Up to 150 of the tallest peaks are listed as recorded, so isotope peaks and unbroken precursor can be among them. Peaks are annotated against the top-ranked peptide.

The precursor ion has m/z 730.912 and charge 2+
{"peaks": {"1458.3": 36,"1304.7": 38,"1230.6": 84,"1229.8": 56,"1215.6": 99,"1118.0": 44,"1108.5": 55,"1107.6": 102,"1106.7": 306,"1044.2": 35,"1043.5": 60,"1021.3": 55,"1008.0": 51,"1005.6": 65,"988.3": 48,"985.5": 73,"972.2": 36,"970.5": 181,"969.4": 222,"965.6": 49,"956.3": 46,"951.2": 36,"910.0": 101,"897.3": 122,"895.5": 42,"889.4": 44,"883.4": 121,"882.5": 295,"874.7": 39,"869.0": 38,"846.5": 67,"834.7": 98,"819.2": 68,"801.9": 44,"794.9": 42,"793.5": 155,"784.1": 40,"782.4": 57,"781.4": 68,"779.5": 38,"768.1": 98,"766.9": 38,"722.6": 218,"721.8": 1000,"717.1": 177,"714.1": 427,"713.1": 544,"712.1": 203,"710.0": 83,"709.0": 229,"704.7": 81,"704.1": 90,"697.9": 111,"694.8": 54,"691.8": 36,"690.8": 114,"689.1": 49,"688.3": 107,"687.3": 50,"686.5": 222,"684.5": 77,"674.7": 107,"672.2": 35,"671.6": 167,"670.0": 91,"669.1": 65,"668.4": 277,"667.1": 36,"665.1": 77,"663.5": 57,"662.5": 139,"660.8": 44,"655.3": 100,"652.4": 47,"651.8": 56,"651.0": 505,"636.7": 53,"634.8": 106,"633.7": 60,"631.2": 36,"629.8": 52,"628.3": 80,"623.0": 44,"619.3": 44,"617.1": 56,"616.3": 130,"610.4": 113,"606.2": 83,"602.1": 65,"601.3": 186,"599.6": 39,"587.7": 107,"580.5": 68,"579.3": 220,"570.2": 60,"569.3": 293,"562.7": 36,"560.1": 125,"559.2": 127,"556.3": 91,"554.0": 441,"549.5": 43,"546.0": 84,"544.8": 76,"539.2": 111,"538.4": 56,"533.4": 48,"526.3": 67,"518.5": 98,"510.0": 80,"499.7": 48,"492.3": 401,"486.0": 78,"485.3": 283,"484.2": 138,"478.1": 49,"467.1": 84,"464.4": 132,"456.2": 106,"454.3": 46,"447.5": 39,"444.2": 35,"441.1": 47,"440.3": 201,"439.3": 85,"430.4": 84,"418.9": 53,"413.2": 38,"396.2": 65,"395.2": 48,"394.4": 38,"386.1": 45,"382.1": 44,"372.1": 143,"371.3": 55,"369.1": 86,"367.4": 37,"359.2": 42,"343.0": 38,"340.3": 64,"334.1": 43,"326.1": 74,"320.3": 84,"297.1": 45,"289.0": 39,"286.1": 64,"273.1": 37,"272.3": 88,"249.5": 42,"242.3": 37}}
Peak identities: 440.3 y4, 569.3 y5, 668.4 y6, 781.4 y7, 882.5 y8, 969.4 y9, 485.3 y9²⁺, 1106.7 y10, 554.0 y10²⁺, 610.4 y11²⁺, 492.3 b5, 579.3 b6, 793.5 b8, 464.4 a5, 652.4 a7, 721.8 p-H2O²⁺, 570.2 y5 iso1, 883.4 y8 iso1, 1107.6 y10 iso1
Suggested sequence: GLALHSTLVEAHGR 0.99
Formula: C63H105N21O19
Monoisotopic mass: 1459.7896 Da
Matched intensity: 30%
Cleavages seen: 8 of 13
Observed mass: 1459.809 Da

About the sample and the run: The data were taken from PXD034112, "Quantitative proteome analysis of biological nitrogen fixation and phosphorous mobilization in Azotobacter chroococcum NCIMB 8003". Experimental condition: organism: Azotobacter chroococcum; strain: NCIMB 8003; material: cells. The protein sample was treated with trypsin for digestion. Instrument used: Orbitrap Fusion. Fragmentation used: CID. Fragment masses are of low resolution, good to about 0.5 m/z.